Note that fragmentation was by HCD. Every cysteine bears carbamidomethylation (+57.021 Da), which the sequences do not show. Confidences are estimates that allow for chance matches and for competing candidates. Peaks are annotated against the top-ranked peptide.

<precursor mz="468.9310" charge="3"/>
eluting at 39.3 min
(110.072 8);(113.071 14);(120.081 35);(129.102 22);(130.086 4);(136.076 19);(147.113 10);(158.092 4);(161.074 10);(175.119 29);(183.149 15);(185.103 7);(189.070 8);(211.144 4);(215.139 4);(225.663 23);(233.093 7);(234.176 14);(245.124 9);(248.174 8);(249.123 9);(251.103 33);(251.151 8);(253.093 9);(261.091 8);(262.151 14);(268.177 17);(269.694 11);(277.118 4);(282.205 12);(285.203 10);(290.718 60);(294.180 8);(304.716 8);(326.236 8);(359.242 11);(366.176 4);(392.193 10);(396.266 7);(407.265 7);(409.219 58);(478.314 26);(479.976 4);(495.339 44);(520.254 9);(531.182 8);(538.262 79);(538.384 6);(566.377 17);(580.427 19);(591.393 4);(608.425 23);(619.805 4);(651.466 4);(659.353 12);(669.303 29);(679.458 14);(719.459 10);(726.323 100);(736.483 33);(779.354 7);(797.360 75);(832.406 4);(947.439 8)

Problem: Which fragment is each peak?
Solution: [(120.081, "imm F"), (158.092, "y1-NH3"), (161.074, "int(GM-CO)"), (175.119, "y1"), (183.149, "int(PI-CO)"), (189.070, "int(GM)"), (211.144, "int(PI)"), (233.093, "int(ME-CO)"), (245.124, "y2-NH3"), (248.174, "b4(2+)"), (249.123, "int(EF-CO)"), (261.091, "int(ME)"), (262.151, "y2"), (268.177, "b2-NH3"), (277.118, "int(EF)"), (285.203, "b2"), (304.716, "b5(2+)"), (392.193, "y3-NH3"), (409.219, "y3"), (478.314, "b4-NH3"), (495.339, "b4"), (520.254, "y4-H2O"), (538.262, "y4"), (580.427, "a5"), (591.393, "b5-NH3"), (608.425, "b5"), (651.466, "a6"), (669.303, "y5"), (679.458, "b6"), (719.459, "b7-NH3"), (726.323, "y6"), (736.483, "b7"), (779.354, "y7-H2O"), (797.360, "y7")]

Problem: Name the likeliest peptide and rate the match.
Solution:
1) KRPIIAGMEFSR - 99%